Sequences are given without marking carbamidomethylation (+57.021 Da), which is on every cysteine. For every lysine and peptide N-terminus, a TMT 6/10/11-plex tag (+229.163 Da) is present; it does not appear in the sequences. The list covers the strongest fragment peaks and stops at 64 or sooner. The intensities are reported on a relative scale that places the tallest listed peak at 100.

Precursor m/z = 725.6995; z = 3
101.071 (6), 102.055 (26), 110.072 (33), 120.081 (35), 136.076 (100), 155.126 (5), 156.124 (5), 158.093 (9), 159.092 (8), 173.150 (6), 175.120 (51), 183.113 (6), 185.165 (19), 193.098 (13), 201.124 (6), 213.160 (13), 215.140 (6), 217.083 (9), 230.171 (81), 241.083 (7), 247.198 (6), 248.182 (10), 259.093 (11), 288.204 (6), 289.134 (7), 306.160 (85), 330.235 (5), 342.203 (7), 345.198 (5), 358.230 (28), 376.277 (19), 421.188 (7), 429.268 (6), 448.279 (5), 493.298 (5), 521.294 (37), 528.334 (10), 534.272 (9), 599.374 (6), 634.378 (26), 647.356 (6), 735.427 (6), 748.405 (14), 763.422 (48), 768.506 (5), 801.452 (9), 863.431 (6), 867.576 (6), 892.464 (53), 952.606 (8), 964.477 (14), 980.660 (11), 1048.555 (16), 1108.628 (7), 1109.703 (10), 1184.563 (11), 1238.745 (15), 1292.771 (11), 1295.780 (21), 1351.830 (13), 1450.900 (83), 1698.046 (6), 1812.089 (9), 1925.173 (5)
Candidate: QYLEEVGYTDTILDMR (almost certain, 99%)
Calculated monoisotopic mass: 2174.0768 Da
Mass error: -0.1 ppm
Backbone bonds with an ion: 15 of 15
Protein: Striatin-4 (STRN4, Q9NRL3)
Protein positions: 180-195
Species: Homo sapiens
Neutral mass: 2174.077 Da
Order not fixed by the main ion series: none
Identified fragments:
136.076  Y immonium
306.160  y2
230.171  tag ion
892.464  b5
175.120  y1
763.422  b4
521.294  b2
358.230  b1
634.378  b3
102.055  E immonium
1048.555  b7
748.405  y6
964.477  y8
1184.563  y10
259.093  internal EE
534.272  y4
217.083  internal TD
158.093  y1-NH3
342.203  internal ILD
241.083  internal EE-H2O
421.188  y3
289.134  y2-NH3
863.431  y7
215.140  internal TI
735.427  a4
647.356  y5
101.071  Q immonium
493.298  a2
330.235  a1

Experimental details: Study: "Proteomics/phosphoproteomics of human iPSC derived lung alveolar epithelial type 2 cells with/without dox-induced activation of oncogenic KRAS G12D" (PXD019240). This sample is of Homo sapiens origin. The proteins were cleaved with trypsin. The instrument in this experiment was Q Exactive HF-X. The peak lists were processed by MaxQuant, which moves fragments of known charge to their 1+ m/z.